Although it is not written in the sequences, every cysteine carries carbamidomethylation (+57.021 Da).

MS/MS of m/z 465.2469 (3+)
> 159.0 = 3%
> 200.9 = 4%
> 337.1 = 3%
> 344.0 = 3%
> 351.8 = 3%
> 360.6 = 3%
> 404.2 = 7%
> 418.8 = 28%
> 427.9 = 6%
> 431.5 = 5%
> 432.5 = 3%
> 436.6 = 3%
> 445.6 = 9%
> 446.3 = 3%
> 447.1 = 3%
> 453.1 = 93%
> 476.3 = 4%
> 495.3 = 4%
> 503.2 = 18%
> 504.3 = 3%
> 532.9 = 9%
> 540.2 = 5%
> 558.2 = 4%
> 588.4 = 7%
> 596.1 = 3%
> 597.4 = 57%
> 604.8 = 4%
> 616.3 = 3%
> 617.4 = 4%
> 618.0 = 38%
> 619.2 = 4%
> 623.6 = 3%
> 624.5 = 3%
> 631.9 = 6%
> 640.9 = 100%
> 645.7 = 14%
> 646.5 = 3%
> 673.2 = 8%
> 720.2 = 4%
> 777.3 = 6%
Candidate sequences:
* ISELDSKQSSATK (0.99)
PTMs: none
Elemental formula: C57H100N16O24
Monoisotopic mass: 1392.7096 Da
Backbone bonds with an ion: 5 of 12
Taxon: Trichococcus patagoniensis
Measured neutral mass: 1392.719 Da
Fragment assignments: y8^2+ (418.8) | y10^2+ +LD (532.9) | y11^2+ +E (597.4) | y12^2+ +S (640.9) | b5 (558.2) | b12^2+ (624.5) | b5-H2O (540.2)

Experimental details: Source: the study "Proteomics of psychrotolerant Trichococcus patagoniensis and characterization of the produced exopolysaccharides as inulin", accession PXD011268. Sample: Trichococcus patagoniensis. The study examines cold adaptation in the psychrotolerant bacterium Trichococcus patagoniensis, which grows best at 30 °C but can grow below 0 °C and produces exopolysaccharide in the cold. Proteomes of cells grown at 0 °C and 30 °C were compared in quadruplicate cultures. Each sample was split into 4 gel slices, and the exopolysaccharide was characterised. Sample details: strain: DSM 18806T; material: cells; treatment: growth at 30 °C; extract: French press lysate, in-gel tryptic digest; fraction: gel slice a. The proteins had been digested by trypsin. Fragment spectra were generated by CID and measured on LTQ Orbitrap. The fragment scans are low resolution (about ±0.5 m/z).